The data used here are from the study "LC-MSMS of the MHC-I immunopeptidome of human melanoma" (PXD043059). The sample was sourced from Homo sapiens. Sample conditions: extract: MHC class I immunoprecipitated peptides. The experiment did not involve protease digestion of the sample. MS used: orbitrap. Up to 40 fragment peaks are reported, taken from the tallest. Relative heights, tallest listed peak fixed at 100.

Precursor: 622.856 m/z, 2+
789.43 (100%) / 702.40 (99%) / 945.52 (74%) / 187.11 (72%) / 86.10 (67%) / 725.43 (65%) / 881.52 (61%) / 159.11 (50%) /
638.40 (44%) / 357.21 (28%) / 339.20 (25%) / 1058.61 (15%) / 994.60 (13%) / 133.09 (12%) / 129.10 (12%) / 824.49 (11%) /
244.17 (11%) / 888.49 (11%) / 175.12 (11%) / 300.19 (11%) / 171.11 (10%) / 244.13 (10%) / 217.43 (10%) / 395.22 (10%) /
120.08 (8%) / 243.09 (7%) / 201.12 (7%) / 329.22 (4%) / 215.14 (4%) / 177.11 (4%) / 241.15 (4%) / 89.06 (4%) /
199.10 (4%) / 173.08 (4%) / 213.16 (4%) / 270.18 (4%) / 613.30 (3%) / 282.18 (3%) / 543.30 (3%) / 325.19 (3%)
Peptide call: SVIGVSPAVM[Oxidation]IR
Reliability: 99%
Other candidates: none
Modifications: oxidation on M10 | Formula: C54H97N15O16S | Calculated monoisotopic mass: 1243.6958 Da | Matched intensity: 87% | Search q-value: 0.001 | Protein: MAP kinase-activating death domain protein (MADD, Q8WXG6) | Organism: Homo sapiens
Peak annotations: 86.10 imm(L/I) | 159.11 a2 | 171.11 int(IG) | 175.12 y1 | 187.11 b2 | 213.16 int(VI) | 244.13 int(GVS) | 270.18 int(VIG) | 282.18 b3-H2O | 300.19 b3 | 329.22 a4 | 339.20 b4-H2O | 357.21 b4 | 395.22 y7(2+) | 638.40 y6-CH4SO | 702.40 y6 | 725.43 y7-CH4SO | 789.43 y7 | 824.49 y8-CH4SO | 881.52 y9-CH4SO | 888.49 y8 | 945.52 y9 | 1058.61 y10